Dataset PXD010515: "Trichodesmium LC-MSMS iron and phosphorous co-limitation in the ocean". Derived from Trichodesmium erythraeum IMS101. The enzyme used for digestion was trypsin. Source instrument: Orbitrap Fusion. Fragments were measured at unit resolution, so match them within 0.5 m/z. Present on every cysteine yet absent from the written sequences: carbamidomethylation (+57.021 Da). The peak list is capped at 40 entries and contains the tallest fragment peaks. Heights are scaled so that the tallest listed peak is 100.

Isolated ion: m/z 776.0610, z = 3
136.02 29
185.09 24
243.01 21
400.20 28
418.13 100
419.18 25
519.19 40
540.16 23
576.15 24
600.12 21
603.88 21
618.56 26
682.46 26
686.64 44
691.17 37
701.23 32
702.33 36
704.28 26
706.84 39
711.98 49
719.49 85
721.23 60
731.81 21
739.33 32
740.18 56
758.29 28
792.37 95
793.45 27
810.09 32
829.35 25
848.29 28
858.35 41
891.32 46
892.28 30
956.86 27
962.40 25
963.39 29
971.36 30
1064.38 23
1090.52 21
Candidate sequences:
#1 AAFASQNLNFATQAVATTTPSSK (prob. 90%)
Calculated mass: 2325.1601 Da
Error: +0.5 ppm
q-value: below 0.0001
Precursor neutral mass: 2325.161 Da
Residues the ladder does not order: A1-Q6, N7-F10, A11-T12, P20-K23
Ion assignments:
400.20 y4-H2O
418.13 y4
419.18 y4 13C
519.19 y5
576.15 b6
618.56 b12^2
704.28 y7-NH3
721.23 y7
792.37 y8
793.45 y8 13C
891.32 y9
892.28 y9 13C
962.40 y10
1064.38 b10
1090.52 y11